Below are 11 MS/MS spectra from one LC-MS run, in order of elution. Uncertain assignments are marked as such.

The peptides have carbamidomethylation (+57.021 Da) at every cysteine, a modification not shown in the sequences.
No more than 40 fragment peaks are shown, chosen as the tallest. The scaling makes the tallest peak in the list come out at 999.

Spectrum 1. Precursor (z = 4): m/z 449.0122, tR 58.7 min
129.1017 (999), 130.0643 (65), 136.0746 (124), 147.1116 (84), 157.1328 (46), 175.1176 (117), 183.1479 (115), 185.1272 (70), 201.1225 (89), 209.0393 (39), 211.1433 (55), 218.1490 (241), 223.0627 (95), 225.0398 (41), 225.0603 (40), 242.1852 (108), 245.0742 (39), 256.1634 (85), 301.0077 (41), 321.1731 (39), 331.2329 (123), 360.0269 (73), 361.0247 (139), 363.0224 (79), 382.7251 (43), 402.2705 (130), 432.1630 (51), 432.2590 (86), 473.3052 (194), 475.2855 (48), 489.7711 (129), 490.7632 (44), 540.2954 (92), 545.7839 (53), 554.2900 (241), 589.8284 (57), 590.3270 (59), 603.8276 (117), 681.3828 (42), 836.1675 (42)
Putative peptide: KALLSTVDVTLYGVQGK selected as M+1 (confidence 0.30); none of these (confidence 0.70)
Annotated peaks:
129.1017 999 y(1)-H2O
130.0643 65 ?
136.0746 124 Imm-Y
147.1116 84 y(1)
157.1328 46 ?
175.1176 117 ?
183.1479 115 ?
185.1272 70 ?
201.1225 89 ?
209.0393 39 ?
211.1433 55 ?
218.1490 241 ?
223.0627 95 ?
225.0398 41 ?
225.0603 40 ?
242.1852 108 ?
245.0742 39 ?
256.1634 85 ?
301.0077 41 ?
321.1731 39 ?
331.2329 123 ?
360.0269 73 ?
361.0247 139 ?
363.0224 79 ?
382.7251 43 y(7)^2
402.2705 130 ?
432.1630 51 ?
432.2590 86 ?
473.3052 194 ?
475.2855 48 ?
489.7711 129 ?
490.7632 44 ?
540.2954 92 y(10)^2
545.7839 53 ?
554.2900 241 ?
589.8284 57 y(11)^2
590.3270 59 y(11)^2 isotope
603.8276 117 ?
681.3828 42 b(13)^2
836.1675 42 ?

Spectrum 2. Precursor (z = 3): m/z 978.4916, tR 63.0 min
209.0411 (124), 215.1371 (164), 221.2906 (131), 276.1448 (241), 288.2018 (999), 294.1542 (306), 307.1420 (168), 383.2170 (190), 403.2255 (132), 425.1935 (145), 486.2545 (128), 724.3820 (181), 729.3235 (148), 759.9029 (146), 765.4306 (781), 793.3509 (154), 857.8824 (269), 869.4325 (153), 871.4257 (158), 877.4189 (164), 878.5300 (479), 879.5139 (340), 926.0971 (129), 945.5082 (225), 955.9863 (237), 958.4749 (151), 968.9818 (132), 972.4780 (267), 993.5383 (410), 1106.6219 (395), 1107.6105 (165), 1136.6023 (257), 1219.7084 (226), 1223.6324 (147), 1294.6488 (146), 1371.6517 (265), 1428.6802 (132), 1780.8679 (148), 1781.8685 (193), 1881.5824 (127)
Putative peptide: HGVMTTIHSYTNDQQLLDLPHKDLR selected as M+1 (confidence 0.95)
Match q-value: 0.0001
Species: Nitrospira moscoviensis
Annotated peaks:
209.0411 124 ?
215.1371 164 int(TI)
221.2906 131 ?
276.1448 241 b(3)-H2O
288.2018 999 y(2)
294.1542 306 b(3)
307.1420 168 ?
383.2170 190 y(6)^2
403.2255 132 y(3)
425.1935 145 b(4)
486.2545 128 ?
724.3820 181 ?
729.3235 148 b(13)^2
759.9029 146 ?
765.4306 781 y(6)
793.3509 154 b(14)^2
857.8824 269 ?
869.4325 153 ?
871.4257 158 ?
877.4189 164 b(8)
878.5300 479 ?
879.5139 340 ?
926.0971 129 ?
945.5082 225 ?
955.9863 237 ?
958.4749 151 ?
968.9818 132 ?
972.4780 267 precursor-NH3^3
993.5383 410 y(8)
1106.6219 395 y(9)
1107.6105 165 ?
1136.6023 257 ?
1219.7084 226 y(10)
1223.6324 147 ?
1294.6488 146 ?
1371.6517 265 ?
1428.6802 132 ?
1780.8679 148 ?
1781.8685 193 ?
1881.5824 127 ?

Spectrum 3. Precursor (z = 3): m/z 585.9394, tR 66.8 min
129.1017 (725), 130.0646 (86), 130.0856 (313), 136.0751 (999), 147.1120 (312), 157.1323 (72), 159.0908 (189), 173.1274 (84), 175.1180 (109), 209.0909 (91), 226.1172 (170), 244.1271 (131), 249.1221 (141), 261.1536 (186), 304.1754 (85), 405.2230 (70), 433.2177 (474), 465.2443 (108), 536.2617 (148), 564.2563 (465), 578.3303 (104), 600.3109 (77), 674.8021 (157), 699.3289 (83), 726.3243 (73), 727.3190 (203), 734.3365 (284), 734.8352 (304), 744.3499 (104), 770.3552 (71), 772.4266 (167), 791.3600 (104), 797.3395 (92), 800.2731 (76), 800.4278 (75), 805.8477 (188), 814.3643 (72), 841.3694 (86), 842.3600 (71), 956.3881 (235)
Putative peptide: not identified

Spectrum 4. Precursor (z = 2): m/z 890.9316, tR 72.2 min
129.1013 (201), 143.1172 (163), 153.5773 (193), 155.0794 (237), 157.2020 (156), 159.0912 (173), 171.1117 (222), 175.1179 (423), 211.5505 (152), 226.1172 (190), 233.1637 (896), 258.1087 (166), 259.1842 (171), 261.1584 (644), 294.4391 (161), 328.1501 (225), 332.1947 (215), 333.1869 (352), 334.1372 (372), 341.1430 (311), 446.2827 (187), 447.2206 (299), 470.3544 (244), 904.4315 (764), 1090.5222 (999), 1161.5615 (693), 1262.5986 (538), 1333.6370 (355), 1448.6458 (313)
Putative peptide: LFADATAWNQESLGTR selected as M+1 (confidence 0.99)
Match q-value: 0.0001
Species: Nitrospira moscoviensis
Annotated peaks:
129.1013 201 ?
143.1172 163 int(LG-CO)
153.5773 193 ?
155.0794 237 ?
157.2020 156 ?
159.0912 173 Imm-W
171.1117 222 int(LG)
175.1179 423 y(1)
211.5505 152 ?
226.1172 190 ?
233.1637 896 a(2)
258.1087 166 int(QE)
259.1842 171 ?
261.1584 644 b(2)
294.4391 161 ?
328.1501 225 ?
332.1947 215 b(3)
333.1869 352 y(3)
334.1372 372 int(FAD)
341.1430 311 ?
446.2827 187 ?
447.2206 299 b(4)
470.3544 244 ?
904.4315 764 y(8)
1090.5222 999 y(9)
1161.5615 693 y(10)
1262.5986 538 y(11)
1333.6370 355 y(12)
1448.6458 313 ?

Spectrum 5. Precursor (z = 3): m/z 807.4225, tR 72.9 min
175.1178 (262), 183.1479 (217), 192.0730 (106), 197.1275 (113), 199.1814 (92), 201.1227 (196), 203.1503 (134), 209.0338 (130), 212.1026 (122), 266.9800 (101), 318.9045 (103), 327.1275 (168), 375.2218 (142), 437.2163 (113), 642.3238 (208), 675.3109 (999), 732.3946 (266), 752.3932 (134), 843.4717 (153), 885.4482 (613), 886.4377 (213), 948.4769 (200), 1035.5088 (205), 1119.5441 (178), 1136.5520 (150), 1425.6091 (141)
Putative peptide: VVRDYVSESTISVVPIPNDAMK selected as M+1 (confidence 0.90)
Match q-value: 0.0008
Species: Nitrospira moscoviensis
Annotated peaks:
175.1178 262 ?
183.1479 217 ?
192.0730 106 ?
197.1275 113 int(VP)
199.1814 92 ?
201.1227 196 int(IS)
203.1503 134 ?
209.0338 130 ?
212.1026 122 int(PN)
266.9800 101 ?
318.9045 103 ?
327.1275 168 int(PND)
375.2218 142 ?
437.2163 113 ?
642.3238 208 ?
675.3109 999 y(6)
732.3946 266 ?
752.3932 134 ?
843.4717 153 ?
885.4482 613 y(8)
886.4377 213 ?
948.4769 200 b(8)
1035.5088 205 b(9)
1119.5441 178 ?
1136.5520 150 b(10)
1425.6091 141 ?

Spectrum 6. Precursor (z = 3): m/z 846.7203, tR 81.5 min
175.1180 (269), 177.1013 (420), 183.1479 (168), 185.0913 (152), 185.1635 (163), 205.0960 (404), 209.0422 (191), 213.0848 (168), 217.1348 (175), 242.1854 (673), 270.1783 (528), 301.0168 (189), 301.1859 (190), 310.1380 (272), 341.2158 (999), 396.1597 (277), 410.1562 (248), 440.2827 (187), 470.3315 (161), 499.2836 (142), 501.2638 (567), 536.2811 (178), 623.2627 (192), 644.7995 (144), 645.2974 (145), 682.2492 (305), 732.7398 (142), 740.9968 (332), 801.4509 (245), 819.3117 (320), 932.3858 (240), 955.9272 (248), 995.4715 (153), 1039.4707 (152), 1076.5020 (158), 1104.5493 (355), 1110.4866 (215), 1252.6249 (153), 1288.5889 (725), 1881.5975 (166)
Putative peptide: GFLPPDPCDHLPDCDTLNQLGR selected as M+1 (confidence 0.90)
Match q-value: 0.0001
Species: Nitrospira moscoviensis
Annotated peaks:
175.1180 269 y(1)
177.1013 420 a(2)
183.1479 168 ?
185.0913 152 ?
185.1635 163 ?
205.0960 404 b(2)
209.0422 191 ?
213.0848 168 ?
217.1348 175 ?
242.1854 673 ?
270.1783 528 ?
301.0168 189 ?
301.1859 190 ?
310.1380 272 int(PPD)
341.2158 999 ?
396.1597 277 ?
410.1562 248 ?
440.2827 187 ?
470.3315 161 ?
499.2836 142 ?
501.2638 567 ?
536.2811 178 ?
623.2627 192 ?
644.7995 144 y(11)^2
645.2974 145 y(11)^2 isotope
682.2492 305 int(PPDPCD)
732.7398 142 ?
740.9968 332 ?
801.4509 245 y(7)
819.3117 320 ?
932.3858 240 ?
955.9272 248 y(16)^2
995.4715 153 ?
1039.4707 152 ?
1076.5020 158 y(9)
1104.5493 355 ?
1110.4866 215 y(19)^2
1252.6249 153 ?
1288.5889 725 y(11)
1881.5975 166 ?

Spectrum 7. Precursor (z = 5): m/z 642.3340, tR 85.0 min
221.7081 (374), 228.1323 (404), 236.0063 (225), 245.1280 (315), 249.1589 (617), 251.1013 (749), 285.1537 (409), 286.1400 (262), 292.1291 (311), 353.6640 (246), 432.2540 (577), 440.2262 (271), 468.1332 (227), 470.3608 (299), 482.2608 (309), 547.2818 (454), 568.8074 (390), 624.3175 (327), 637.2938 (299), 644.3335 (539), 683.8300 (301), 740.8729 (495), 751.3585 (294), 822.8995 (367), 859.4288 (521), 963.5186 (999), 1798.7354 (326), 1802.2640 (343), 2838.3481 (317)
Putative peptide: NLGAYLGLDELYIKNDTVNHPTLSFKDR selected as M+1 (confidence 0.35); NLGAYLGLDELYIKNDTVN(deam)HPTLSFKDR (confidence 0.10); NLGAYLGLDELYIKN(deam)DTVNHPTLSFKDR (confidence 0.10); none of these (confidence 0.45)
The extra dalton could be deamidation or an isotope peak.
Annotated peaks under the best match:
221.7081 374 ?
228.1323 404 b(2)
236.0063 225 ?
245.1280 315 ?
249.1589 617 ?
251.1013 749 ?
285.1537 409 b(3)
286.1400 262 ?
292.1291 311 ?
353.6640 246 ?
432.2540 577 ?
440.2262 271 ?
468.1332 227 ?
470.3608 299 ?
482.2608 309 y(8)^2
547.2818 454 ?
568.8074 390 ?
624.3175 327 ?
637.2938 299 ?
644.3335 539 ?
683.8300 301 ?
740.8729 495 ?
751.3585 294 ?
822.8995 367 ?
859.4288 521 ?
963.5186 999 y(8)
1798.7354 326 ?
1802.2640 343 ?
2838.3481 317 ?

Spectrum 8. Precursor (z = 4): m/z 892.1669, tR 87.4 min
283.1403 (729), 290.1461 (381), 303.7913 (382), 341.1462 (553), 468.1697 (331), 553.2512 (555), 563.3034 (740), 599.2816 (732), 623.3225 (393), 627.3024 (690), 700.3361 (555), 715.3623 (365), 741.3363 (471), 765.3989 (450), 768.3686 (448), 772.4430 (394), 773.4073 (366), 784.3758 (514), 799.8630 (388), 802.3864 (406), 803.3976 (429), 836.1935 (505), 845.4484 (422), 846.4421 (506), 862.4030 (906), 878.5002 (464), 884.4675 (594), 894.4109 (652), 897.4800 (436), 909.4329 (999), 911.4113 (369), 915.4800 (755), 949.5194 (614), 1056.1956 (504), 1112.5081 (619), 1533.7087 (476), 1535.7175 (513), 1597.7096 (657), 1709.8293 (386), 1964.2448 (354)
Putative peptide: GSIKEAESILAQN(deam)PSYFMPDQFSNPANPAM(ox)HR selected as M+1 (confidence 0.20); GSIKEAESILAQNPSYFMPDQFSNPANPAM(ox)HR selected as M+2 (confidence 0.20); GSIKEAESILAQNPSYFMPDQFSN(deam)PANPAM(ox)HR selected as M+1 (confidence 0.05); GSIKEAESILAQ(deam)NPSYFMPDQFSNPANPAM(ox)HR selected as M+1 (confidence 0.05); none of these (confidence 0.50)
The extra dalton could be deamidation or an isotope peak.
Annotated peaks under the best match:
283.1403 729 int(NPA)
290.1461 381 ?
303.7913 382 ?
341.1462 553 int(QN(deam)P)
468.1697 331 ?
553.2512 555 ?
563.3034 740 y(5)-CH4SO
599.2816 732 ?
623.3225 393 ?
627.3024 690 y(5)
700.3361 555 ?
715.3623 365 b(7)
741.3363 471 y(6)
765.3989 450 ?
768.3686 448 ?
772.4430 394 ?
773.4073 366 ?
784.3758 514 b(8)-H2O
799.8630 388 ?
802.3864 406 b(8)
803.3976 429 ?
836.1935 505 ?
845.4484 422 ?
846.4421 506 ?
862.4030 906 ?
878.5002 464 ?
884.4675 594 ?
894.4109 652 ?
897.4800 436 b(9)-H2O
909.4329 999 y(8)
911.4113 369 ?
915.4800 755 b(9)
949.5194 614 ?
1056.1956 504 ?
1112.5081 619 ?
1533.7087 476 y(14)-CH4SO
1535.7175 513 ?
1597.7096 657 y(14)
1709.8293 386 ?
1964.2448 354 ?

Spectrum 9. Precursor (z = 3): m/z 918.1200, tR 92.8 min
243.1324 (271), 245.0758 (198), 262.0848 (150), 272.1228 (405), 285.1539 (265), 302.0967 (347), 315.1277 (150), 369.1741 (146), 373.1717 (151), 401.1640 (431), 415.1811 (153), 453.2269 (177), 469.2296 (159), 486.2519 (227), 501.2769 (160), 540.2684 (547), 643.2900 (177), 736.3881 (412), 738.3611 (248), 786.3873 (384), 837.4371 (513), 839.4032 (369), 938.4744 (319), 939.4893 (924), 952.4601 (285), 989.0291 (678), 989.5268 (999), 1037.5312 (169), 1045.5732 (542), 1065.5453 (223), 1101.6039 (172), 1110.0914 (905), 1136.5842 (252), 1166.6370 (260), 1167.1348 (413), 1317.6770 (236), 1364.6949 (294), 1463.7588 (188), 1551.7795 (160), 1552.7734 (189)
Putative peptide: GLNAEVTGCSGQLVDLALDTPVPHMR selected as M+2 (confidence 0.85); none of these (confidence 0.15)
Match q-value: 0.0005
Species: Nitrospira moscoviensis
Annotated peaks:
243.1324 271 ?
245.0758 198 ?
262.0848 150 ?
272.1228 405 ?
285.1539 265 b(3)
302.0967 347 ?
315.1277 150 int(NAE)
369.1741 146 ?
373.1717 151 ?
401.1640 431 ?
415.1811 153 ?
453.2269 177 ?
469.2296 159 ?
486.2519 227 ?
501.2769 160 ?
540.2684 547 y(4)
643.2900 177 ?
736.3881 412 y(6)
738.3611 248 ?
786.3873 384 ?
837.4371 513 y(7)
839.4032 369 ?
938.4744 319 ?
939.4893 924 ?
952.4601 285 y(8)
989.0291 678 ?
989.5268 999 ?
1037.5312 169 ?
1045.5732 542 ?
1065.5453 223 y(9)
1101.6039 172 ?
1110.0914 905 ?
1136.5842 252 y(10)
1166.6370 260 ?
1167.1348 413 ?
1317.6770 236 ?
1364.6949 294 y(12)
1463.7588 188 y(13)
1551.7795 160 ?
1552.7734 189 ?

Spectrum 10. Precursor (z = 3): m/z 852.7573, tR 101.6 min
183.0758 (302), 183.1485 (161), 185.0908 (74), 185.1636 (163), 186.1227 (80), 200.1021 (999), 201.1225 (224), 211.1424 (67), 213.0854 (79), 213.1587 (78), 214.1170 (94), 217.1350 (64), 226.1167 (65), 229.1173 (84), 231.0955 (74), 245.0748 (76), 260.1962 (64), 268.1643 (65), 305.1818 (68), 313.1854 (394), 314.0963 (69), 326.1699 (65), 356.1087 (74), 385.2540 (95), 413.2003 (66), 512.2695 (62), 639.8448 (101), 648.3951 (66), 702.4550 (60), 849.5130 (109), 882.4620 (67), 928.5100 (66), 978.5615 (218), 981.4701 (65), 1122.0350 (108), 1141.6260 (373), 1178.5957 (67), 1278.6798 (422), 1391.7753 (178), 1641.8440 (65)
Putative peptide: AQLVEEDESYLHYEFTSLLLR selected as M+1 (confidence 0.90)
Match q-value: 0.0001
Species: Nitrospira moscoviensis
Annotated peaks:
183.0758 302 b(2)-NH3
183.1485 161 ?
185.0908 74 ?
185.1636 163 int(LV-CO)
186.1227 80 ?
200.1021 999 b(2)
201.1225 224 int(SL)
211.1424 67 ?
213.0854 79 ?
213.1587 78 int(LV)
214.1170 94 ?
217.1350 64 ?
226.1167 65 ?
229.1173 84 int(VE)
231.0955 74 ?
245.0748 76 int(ED)
260.1962 64 ?
268.1643 65 ?
305.1818 68 ?
313.1854 394 b(3)
314.0963 69 ?
326.1699 65 ?
356.1087 74 ?
385.2540 95 ?
413.2003 66 ?
512.2695 62 ?
639.8448 101 y(10)^2
648.3951 66 ?
702.4550 60 y(6)
849.5130 109 y(7)
882.4620 67 ?
928.5100 66 ?
978.5615 218 y(8)
981.4701 65 ?
1122.0350 108 y(18)^2
1141.6260 373 y(9)
1178.5957 67 y(19)^2
1278.6798 422 y(10)
1391.7753 178 y(11)
1641.8440 65 y(13)

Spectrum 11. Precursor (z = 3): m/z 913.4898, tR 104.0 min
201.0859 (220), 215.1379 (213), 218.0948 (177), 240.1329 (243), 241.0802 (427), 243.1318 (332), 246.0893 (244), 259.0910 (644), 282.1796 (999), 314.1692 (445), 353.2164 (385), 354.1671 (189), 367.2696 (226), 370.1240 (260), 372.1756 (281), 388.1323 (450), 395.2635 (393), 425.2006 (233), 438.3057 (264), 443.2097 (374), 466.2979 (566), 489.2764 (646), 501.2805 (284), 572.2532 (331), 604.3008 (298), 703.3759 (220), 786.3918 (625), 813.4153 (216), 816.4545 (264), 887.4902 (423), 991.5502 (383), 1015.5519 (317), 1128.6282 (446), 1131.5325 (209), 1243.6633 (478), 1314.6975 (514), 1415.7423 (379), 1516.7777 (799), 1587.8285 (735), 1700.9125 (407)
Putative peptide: ALEEEIAPALLATTADLQALVDAKDR selected as M+1 (confidence 0.99)
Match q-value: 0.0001
Species: Nitrospira moscoviensis
Annotated peaks:
201.0859 220 ?
215.1379 213 int(LE-CO)
218.0948 177 ?
240.1329 243 int(APA)
241.0802 427 int(EE-H2O)
243.1318 332 int(LE)
246.0893 244 ?
259.0910 644 int(EE)
282.1796 999 int(IAP)
314.1692 445 b(3)
353.2164 385 int(IAPA)
354.1671 189 int(LEE-H2O)
367.2696 226 ?
370.1240 260 int(EEE-H2O)
372.1756 281 int(LEE)
388.1323 450 int(EEE)
395.2635 393 int(PALL)
425.2006 233 b(4)-H2O
438.3057 264 ?
443.2097 374 b(4)
466.2979 566 int(PALLA)
489.2764 646 y(4)
501.2805 284 ?
572.2532 331 b(5)
604.3008 298 y(5)
703.3759 220 y(6)
786.3918 625 ?
813.4153 216 ?
816.4545 264 y(7)
887.4902 423 y(8)
991.5502 383 y(19)^2
1015.5519 317 y(9)
1128.6282 446 y(10)
1131.5325 209 ?
1243.6633 478 y(11)
1314.6975 514 y(12)
1415.7423 379 y(13)
1516.7777 799 y(14)
1587.8285 735 y(15)
1700.9125 407 y(16)

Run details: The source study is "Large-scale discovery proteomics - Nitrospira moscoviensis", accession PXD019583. Sampled organism(s): Nitrospira moscoviensis. Recorded for this sample: run type: fraction series; strain: M-1; genome: NZ_CP011801.1; material: cells; medium: NOB mineral salts medium with nitrite; setting: membrane bioreactor, steady state; extract: soluble protein fraction, high pH reversed-phase fractionated; fraction: high pH fraction 6. Cleavage enzyme: trypsin. The spectra were recorded on Q Exactive.